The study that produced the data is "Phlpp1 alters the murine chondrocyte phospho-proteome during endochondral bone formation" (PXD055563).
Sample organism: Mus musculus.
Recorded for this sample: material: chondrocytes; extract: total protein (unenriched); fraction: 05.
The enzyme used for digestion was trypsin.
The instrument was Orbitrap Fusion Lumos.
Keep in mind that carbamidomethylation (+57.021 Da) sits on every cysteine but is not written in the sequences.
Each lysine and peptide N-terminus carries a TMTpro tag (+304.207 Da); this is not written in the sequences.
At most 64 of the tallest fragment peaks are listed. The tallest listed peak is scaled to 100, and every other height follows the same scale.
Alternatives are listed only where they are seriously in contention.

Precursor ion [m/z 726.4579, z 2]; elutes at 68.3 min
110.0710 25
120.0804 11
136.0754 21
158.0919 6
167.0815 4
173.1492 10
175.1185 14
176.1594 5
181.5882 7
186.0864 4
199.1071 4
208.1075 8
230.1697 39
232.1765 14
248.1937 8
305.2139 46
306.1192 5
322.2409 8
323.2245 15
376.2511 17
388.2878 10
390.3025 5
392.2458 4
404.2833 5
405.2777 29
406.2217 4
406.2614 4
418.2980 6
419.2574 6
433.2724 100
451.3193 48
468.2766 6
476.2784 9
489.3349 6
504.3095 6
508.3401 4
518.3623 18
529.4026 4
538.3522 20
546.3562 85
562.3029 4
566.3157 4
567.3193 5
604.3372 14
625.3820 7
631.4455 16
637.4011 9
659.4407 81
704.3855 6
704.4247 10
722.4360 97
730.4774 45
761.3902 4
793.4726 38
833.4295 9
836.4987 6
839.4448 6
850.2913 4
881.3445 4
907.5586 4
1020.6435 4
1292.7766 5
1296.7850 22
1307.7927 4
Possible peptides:
- QLLAPSSK: 99%
Formula: C53[13C]14H116N12[15N]4O18
Theoretical neutral mass: 1450.9005 Da
Error: +0.5 ppm
Bonds covered: 7 of 7
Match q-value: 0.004
Protein match: Putative helicase MOV-10 (Mov10, P23249)
Residues the ladder does not order: none
Peak annotations: y1 451.32, y2 538.35, y3 625.38, y4 722.44, y5 793.47, b1 433.27, b2 546.36, b3 659.44, b4 730.48, y4-H2O 704.42, a1 405.28, a2 518.36, a3 631.45, cleaved tag 305.21